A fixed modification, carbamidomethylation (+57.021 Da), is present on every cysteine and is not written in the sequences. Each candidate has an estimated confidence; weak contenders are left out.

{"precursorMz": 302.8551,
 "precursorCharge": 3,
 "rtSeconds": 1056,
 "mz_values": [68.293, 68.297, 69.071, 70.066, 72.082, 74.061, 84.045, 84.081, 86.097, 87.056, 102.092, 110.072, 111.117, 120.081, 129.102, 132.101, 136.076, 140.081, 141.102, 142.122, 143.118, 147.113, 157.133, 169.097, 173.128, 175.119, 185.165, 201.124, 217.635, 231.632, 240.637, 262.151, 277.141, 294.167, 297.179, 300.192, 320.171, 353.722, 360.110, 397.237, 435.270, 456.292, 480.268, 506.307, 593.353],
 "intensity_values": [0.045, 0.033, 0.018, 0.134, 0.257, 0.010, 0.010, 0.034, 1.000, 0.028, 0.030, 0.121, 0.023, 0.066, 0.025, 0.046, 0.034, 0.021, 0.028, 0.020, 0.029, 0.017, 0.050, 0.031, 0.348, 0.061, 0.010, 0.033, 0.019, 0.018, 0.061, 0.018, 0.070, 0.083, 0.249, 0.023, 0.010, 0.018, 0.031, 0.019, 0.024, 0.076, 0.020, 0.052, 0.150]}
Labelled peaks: 132.101 [y1] | 300.192 [y3] | 456.292 [y4] | 593.353 [y5] | 297.179 [y5^2+] | 353.722 [y6^2+] | 397.237 [y7^2+] | 201.124 [b2] | 173.128 [a2] | 141.102 [int. PA-CO] | 169.097 [int. PA] | 294.167 [int. HR] | 70.066 [immonium P] | 86.097 [immonium L/I] | 110.072 [immonium H]
Assignment: LSLHRPAL (99%)
Elemental formula: C41H71N13O10 | Monoisotopic mass: 905.5447 Da | Precursor error: -1.3 ppm | Backbone bonds with an ion: 6 of 7 | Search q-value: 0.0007 | Order taken from the database: P6-A7

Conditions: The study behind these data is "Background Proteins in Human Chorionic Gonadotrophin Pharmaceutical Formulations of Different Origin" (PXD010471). The sample material stems from Homo sapiens. enzyme=trypsin. Tandem mass spectra were obtained on Q Exactive by means of HCD fragmentation.